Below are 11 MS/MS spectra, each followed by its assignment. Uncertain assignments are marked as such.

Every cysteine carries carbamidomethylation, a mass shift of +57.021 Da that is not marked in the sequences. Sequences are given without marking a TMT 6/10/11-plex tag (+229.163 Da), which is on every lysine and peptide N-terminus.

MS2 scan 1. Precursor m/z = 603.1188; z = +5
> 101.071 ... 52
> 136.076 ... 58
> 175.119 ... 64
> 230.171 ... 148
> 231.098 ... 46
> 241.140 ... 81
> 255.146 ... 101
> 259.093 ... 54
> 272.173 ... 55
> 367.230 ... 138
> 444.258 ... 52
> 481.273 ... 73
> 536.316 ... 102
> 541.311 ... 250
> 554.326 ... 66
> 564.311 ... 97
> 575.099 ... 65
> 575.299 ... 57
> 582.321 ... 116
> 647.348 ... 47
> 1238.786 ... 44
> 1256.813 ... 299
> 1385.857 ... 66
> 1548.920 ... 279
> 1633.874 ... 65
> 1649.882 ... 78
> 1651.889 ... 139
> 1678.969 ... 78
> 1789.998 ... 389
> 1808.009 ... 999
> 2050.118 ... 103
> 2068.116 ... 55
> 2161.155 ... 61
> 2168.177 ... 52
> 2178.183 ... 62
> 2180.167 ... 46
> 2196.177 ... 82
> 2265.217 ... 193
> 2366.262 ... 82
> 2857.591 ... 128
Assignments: y5 = 541.311 | y18-CH4SO = 2265.217 | tag ion = 230.171 | b1 = 367.230 | b3 = 582.321 | b14-H2O = 2050.118 | y2-NH3 = 255.146 | b3-H2O = 564.311 | b15 = 2196.177 | y19-CH4SO = 2366.262 | b2++ = 241.140 | b2 = 481.273 | a3 = 554.326 | y1 = 175.119 | b15-H2O = 2178.183 | y2 = 272.173 | b14 = 2068.116 | imm(Q) = 101.071 | y4 = 444.258 | a15 = 2168.177
First choice: HNTTSQNVSKRPMQQM(+15.99)QPTAPR (more likely than not) / HNTTSQNVSKRPM(+15.99)QQMQPTAPR (less likely)
The doubt is over which residue is modified.

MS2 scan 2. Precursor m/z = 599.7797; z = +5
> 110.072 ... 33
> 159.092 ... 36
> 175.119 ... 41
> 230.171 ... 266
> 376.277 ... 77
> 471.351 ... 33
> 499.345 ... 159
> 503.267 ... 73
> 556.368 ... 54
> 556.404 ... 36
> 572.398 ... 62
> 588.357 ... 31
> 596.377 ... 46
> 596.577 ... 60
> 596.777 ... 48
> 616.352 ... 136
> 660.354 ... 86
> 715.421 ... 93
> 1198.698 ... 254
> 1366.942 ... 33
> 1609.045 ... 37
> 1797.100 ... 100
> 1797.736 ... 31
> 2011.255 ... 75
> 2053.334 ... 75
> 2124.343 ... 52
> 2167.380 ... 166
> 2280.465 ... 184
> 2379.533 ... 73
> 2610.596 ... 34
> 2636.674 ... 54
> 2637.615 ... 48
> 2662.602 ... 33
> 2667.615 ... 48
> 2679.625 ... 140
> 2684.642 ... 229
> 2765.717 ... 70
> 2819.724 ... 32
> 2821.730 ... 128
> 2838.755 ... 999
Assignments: none made
First choice: not identified

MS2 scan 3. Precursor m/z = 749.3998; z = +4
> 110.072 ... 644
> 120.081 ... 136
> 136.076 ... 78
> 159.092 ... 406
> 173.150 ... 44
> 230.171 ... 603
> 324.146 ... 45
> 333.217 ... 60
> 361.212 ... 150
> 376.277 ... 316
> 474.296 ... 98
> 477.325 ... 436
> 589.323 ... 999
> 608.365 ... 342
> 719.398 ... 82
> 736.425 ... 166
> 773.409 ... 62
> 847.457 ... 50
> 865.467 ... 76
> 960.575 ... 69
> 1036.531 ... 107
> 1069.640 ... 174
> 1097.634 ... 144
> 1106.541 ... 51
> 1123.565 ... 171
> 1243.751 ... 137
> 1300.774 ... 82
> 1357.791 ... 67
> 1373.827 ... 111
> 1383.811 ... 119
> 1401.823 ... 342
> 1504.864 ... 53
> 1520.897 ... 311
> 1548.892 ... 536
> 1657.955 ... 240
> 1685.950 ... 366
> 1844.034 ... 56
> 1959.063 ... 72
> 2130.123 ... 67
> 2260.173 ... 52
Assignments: b3 = 589.323 | imm(H) = 110.072 | tag ion = 230.171 | b10 = 1548.892 | y2 = 477.325 | imm(W) = 159.092 | b11 = 1685.950 | y3 = 608.365 | b9 = 1401.823 | y1 = 376.277 | a10 = 1520.897 | a11 = 1657.955 | y8 = 1123.565 | y4 = 736.425 | b1 = 361.212 | b7 = 1243.751 | imm(F) = 120.081 | b9-H2O = 1383.811 | a9 = 1373.827 | y7 = 1036.531 | b2 = 474.296 | y4-NH3 = 719.398 | b8 = 1300.774 | y5 = 865.467 | b13 = 1959.063 | b15 = 2130.123 | b5 = 773.409 | a1 = 333.217 | y8-NH3 = 1106.541 | y5-H2O = 847.457 | internal-HW = 324.146
First choice: MLDPSIKGTFHWSGNEQMTK (almost certain)

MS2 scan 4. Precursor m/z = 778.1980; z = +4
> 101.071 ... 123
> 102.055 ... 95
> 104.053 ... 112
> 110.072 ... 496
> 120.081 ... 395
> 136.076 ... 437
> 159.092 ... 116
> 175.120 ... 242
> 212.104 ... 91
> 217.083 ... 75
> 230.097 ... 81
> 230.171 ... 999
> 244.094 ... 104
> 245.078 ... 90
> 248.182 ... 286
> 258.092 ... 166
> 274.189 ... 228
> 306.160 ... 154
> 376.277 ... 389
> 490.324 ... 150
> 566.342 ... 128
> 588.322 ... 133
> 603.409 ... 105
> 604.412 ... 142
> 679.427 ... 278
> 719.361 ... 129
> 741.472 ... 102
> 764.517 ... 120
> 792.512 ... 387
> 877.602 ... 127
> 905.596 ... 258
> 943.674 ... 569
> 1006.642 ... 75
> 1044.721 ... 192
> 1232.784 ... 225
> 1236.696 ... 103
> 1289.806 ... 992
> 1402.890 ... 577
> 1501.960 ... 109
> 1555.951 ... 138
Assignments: none made
First choice: no confident match

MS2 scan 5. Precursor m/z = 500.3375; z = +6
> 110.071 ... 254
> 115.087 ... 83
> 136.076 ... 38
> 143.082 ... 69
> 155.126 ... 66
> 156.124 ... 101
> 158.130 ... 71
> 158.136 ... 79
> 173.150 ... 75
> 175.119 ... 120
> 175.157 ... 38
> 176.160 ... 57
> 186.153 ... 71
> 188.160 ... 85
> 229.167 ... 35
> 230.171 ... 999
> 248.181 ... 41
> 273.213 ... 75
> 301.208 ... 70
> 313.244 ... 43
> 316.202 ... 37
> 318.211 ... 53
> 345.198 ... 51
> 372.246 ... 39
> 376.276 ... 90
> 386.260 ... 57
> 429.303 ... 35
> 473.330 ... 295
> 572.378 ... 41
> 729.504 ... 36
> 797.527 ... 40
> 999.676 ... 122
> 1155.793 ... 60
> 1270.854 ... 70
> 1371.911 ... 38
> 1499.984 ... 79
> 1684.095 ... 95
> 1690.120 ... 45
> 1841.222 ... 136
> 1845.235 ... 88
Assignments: none made
First choice: unknown

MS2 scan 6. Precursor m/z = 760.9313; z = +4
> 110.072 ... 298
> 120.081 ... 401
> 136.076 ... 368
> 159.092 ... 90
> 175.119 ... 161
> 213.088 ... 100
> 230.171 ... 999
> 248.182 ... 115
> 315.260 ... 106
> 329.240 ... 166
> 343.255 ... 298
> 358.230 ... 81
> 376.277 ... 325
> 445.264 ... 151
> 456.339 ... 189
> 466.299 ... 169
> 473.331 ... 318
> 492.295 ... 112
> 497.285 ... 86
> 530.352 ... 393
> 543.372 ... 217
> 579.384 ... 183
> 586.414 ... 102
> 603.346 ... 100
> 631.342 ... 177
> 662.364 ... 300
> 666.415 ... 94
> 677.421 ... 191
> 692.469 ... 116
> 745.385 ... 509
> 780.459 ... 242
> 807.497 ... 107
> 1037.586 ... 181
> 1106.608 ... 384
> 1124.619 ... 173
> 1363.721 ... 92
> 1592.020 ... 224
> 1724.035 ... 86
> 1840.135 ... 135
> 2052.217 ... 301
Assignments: tag ion = 230.171 | b4 = 745.385 | imm(F) = 120.081 | y1 = 376.277 | y11 = 2052.217 | y7 = 1592.020 | b3 = 631.342 | b2 = 445.264 | y9 = 1840.135 | a3 = 603.346 | imm(W) = 159.092 | b1 = 358.230
First choice: QSWNPFPDFTPQKFKEK (almost certain)

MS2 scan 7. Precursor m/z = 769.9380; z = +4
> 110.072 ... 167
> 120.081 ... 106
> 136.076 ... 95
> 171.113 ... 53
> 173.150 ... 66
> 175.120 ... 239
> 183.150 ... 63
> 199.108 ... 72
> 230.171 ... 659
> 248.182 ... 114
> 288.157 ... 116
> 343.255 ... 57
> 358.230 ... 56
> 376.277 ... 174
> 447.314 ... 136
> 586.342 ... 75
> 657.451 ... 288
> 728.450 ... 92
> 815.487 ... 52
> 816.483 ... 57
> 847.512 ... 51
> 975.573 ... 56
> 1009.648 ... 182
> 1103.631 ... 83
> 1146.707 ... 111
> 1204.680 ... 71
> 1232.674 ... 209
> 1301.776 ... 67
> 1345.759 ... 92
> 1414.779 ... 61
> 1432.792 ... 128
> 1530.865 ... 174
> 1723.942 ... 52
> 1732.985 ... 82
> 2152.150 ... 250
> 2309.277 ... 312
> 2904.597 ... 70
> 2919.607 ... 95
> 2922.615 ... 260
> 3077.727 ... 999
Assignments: tag ion = 230.171 | y1 = 175.120 | b6 = 1232.674 | b8 = 1432.792 | b7 = 1345.759 | b5 = 1103.631 | a6 = 1204.680 | y9 = 1301.776 | b8-H2O = 1414.779 | b4 = 975.573 | b3 = 847.512
First choice: MKEQQELSLTEASLQKLQER (highly likely)

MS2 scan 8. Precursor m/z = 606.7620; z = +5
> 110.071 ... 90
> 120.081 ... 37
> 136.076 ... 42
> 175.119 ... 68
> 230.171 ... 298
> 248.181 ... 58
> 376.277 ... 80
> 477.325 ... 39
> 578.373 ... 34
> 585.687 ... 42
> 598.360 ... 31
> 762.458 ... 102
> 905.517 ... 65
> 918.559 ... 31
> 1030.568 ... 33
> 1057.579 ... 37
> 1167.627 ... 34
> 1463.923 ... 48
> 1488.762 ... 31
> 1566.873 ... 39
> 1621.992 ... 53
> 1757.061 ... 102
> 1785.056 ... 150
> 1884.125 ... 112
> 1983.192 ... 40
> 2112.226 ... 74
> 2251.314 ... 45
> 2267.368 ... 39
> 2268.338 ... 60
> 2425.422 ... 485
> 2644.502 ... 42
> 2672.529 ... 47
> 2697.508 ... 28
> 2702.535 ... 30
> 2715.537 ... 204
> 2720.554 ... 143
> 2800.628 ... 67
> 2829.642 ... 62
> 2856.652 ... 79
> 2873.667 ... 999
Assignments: tag ion = 230.171 | b9 = 1785.056 | b10 = 1884.125 | a9 = 1757.061 | y5 = 762.458 | y1 = 376.277 | b12 = 2112.226 | b13 = 2268.338 | b8 = 1621.992 | b6 = 1463.923 | b13-NH3 = 2251.314 | imm(Y) = 136.076 | b11 = 1983.192 | y2 = 477.325 | y12 = 1566.873 | y3 = 578.373 | y7-NH3 = 1030.568 | y6 = 918.559
First choice: NYKLKETGYVVERPSTTK (almost certain)

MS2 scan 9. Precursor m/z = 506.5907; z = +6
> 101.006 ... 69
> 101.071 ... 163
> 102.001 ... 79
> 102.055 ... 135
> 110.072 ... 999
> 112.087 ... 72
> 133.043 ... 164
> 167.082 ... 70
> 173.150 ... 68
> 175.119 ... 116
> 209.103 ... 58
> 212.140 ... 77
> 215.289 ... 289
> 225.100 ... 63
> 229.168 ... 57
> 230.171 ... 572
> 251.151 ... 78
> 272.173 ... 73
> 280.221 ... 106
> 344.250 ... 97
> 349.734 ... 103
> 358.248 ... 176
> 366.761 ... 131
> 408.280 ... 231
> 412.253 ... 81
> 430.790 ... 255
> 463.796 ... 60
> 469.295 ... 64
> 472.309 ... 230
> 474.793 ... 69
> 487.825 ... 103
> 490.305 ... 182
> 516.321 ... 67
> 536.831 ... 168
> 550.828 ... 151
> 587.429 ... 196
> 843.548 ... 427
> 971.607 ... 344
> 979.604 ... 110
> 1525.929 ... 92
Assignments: none made
First choice: unassigned

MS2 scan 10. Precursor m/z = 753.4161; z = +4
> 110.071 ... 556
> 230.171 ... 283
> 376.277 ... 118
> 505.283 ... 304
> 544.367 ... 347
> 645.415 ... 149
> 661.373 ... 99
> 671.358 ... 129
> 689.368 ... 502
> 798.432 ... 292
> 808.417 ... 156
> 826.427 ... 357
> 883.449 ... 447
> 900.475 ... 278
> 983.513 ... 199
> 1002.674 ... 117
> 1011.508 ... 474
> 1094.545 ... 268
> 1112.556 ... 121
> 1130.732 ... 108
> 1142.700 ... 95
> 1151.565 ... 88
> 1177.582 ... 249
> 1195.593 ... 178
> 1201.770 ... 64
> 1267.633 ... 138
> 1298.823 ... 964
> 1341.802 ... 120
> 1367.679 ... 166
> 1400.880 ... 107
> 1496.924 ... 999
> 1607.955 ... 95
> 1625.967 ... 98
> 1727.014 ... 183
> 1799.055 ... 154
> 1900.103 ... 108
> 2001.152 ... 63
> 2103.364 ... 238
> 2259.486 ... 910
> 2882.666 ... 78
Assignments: y10 = 1496.924 | y8 = 1298.823 | imm(H) = 110.071 | b5 = 689.368 | b8 = 1011.508 | b7 = 883.449 | b6 = 826.427 | y3 = 544.367 | b3 = 505.283 | a6 = 798.432 | tag ion = 230.171 | b9-H2O = 1094.545 | a8 = 983.513 | y12 = 1727.014 | b10-H2O = 1195.593 | b12-H2O = 1367.679 | b6-H2O = 808.417 | y4 = 645.415 | b5-H2O = 671.358 | b9 = 1112.556 | y1 = 376.277 | y5 = 1002.674 | y6 = 1130.732 | a5 = 661.373 | y11 = 1625.967 | y11-H2O = 1607.955 | y7 = 1201.770
First choice: SSTPSHGQTTATEPTPAQKTPAK (almost certain)

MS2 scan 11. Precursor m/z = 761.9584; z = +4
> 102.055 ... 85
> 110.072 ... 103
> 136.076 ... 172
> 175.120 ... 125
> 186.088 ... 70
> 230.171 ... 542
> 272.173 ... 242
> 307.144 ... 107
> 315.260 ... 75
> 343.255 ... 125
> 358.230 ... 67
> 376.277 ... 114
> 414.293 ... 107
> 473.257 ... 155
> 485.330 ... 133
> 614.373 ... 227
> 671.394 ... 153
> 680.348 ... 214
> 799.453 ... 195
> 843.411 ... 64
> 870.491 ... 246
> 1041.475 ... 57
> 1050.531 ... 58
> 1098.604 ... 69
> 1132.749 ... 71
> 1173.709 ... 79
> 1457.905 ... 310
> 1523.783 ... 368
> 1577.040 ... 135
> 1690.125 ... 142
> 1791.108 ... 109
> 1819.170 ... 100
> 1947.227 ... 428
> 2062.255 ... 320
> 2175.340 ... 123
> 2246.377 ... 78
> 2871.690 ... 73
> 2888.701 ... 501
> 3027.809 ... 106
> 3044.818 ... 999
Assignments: precursor = 3044.818 | tag ion = 230.171 | y12 = 1947.227 | y13 = 2062.255 | b7 = 870.491 | b4 = 614.373 | b6 = 799.453 | b5 = 671.394 | y9 = 1690.125 | y8 = 1577.040 | b3 = 485.330 | b1 = 343.255 | y14 = 2175.340 | y1 = 376.277 | b2 = 414.293 | y10 = 1819.170 | imm(E) = 102.055 | y15 = 2246.377 | a1 = 315.260 | y6 = 1132.749 | b9 = 1098.604
First choice: LAAEGQAIDGAELSKGQLKTK (almost certain)

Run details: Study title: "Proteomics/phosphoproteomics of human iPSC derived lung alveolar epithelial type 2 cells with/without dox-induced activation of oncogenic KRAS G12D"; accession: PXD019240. Organism: Homo sapiens. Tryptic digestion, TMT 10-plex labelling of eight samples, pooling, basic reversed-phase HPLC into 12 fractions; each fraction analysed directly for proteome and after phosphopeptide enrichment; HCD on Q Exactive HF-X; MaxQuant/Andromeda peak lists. Protein cleavage by trypsin. What were the spectra measured on? Q Exactive HF-X. Fragment m/z values are singly charged equivalents where a charge could be assigned, and as recorded otherwise.